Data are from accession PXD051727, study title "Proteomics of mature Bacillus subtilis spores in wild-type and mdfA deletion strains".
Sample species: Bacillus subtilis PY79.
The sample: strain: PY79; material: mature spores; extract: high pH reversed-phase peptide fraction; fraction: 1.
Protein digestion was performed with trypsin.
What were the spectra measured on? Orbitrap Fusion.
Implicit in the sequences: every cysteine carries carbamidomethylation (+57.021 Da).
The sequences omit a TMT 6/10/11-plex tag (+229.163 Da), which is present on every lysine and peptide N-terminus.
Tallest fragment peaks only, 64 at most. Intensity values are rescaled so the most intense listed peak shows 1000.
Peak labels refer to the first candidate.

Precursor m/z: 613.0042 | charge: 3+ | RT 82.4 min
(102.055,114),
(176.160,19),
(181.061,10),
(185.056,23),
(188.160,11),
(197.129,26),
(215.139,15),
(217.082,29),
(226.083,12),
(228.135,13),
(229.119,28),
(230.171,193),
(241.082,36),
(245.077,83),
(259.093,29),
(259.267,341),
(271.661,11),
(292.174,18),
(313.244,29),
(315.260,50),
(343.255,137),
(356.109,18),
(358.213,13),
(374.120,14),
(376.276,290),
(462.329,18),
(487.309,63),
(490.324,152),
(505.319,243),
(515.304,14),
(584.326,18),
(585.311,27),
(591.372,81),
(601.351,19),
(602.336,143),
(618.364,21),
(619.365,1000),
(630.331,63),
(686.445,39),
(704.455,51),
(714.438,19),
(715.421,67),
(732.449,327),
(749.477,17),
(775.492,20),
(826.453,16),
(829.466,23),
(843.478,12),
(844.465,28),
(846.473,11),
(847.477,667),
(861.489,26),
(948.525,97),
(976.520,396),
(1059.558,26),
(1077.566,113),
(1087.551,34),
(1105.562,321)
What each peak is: y1 376.276 | y2 505.319 | y5 861.489 | b1 343.255 | b2 490.324 | b3 619.365 | b4 732.449 | b5 847.477 | b6 976.520 | b7 1105.562 | y2-18 487.309 | y3-17 602.336 | y4-17 715.421 | y4-17(2+) 358.213 | y5-18 843.478 | y5-17 844.465 | b3-18 601.351 | b4-18 714.438 | b5-18 829.466 | b7-18 1087.551 | a1 315.260 | a2 462.329 | a3 591.372 | a4 704.455 | a6 948.525 | a7 1077.566 | internal DE-28 217.082 | internal LN 228.135 | internal ID 229.119 | internal EE-18 241.082 | internal DE 245.077 | internal EE 259.093 | internal DEE-18 356.109 | internal DEE 374.120 | Imm-E 102.055 | cleaved tag 230.171
First choice: LFEIDEELNEK, confident
PTMs: only the fixed ones | Calculated mass: 1835.9922 Da | Mass error: -0.8 ppm | Explained intensity: 86% | Bonds covered: 9 of 10 | Order not shown by the fragments: L8-N9